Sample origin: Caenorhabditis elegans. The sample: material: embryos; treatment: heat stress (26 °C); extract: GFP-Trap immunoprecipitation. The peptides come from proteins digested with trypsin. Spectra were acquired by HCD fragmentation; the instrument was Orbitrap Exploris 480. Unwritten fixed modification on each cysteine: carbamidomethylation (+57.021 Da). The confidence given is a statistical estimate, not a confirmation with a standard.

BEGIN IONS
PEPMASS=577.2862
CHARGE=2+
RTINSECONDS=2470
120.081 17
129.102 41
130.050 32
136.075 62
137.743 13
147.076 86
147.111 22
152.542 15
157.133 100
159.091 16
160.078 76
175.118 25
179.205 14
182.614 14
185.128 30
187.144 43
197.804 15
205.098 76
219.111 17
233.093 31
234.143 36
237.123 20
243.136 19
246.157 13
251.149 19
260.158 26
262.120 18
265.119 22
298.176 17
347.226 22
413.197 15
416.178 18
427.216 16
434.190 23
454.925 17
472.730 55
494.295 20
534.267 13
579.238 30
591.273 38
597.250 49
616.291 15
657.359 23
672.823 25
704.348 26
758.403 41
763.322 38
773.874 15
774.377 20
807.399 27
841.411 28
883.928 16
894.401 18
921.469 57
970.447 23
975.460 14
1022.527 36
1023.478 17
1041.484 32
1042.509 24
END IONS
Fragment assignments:
147.111 y1 +K
234.143 y2 +S
347.226 y3 +I
494.295 y4 +F
657.359 y5 +Y
758.403 y6 +T
921.469 y7 +Y
1022.527 y8 +T
233.093 b2 +MT
129.102 y1-18
205.098 a2
120.081 immonium F
136.075 immonium Y
Plausible peptides:
1) MTYTYFISK | 99%
Chemical formula: C55H80N10O15S
Bond coverage: 8 of 8
From protein: Hydroxymethylglutaryl-CoA synthase (hmgs-1, P54871)
Position in protein: 229-237
Protein's organism: Caenorhabditis elegans
Order taken from the database: none